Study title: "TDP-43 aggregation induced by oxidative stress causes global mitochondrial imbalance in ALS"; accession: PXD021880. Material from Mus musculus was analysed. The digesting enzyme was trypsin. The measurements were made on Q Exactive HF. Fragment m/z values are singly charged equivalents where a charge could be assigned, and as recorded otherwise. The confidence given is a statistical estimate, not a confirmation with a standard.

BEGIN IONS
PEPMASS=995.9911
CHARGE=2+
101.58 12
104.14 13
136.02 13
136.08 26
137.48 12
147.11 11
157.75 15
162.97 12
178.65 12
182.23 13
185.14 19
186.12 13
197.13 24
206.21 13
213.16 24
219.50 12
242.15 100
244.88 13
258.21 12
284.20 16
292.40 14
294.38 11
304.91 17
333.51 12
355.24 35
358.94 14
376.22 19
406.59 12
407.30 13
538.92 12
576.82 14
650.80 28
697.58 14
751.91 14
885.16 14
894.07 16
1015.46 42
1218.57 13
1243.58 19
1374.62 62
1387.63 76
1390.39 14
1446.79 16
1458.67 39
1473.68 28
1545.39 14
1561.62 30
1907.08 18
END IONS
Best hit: AAVLYVMDLSEQC[+57.0215]GHGLK, very likely
Modifications: carbamidomethylation on C13; Chemical formula: C86H139N23O27S2; Monoisotopic mass: 1989.9652 Da; Explained intensity: 35%; Bond coverage: 7 of 17; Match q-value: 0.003; Protein's organism: Mus musculus; Observed mass: 1989.968 Da
Annotation: imm(Y) at 136.08, y1+ at 147.11, b3+ at 242.15, internal-AVL at 284.20, b4+ at 355.24, internal-VLY at 376.22, y9+ at 1015.46, y11+ at 1243.58, y12+ at 1374.62, y13+ at 1473.68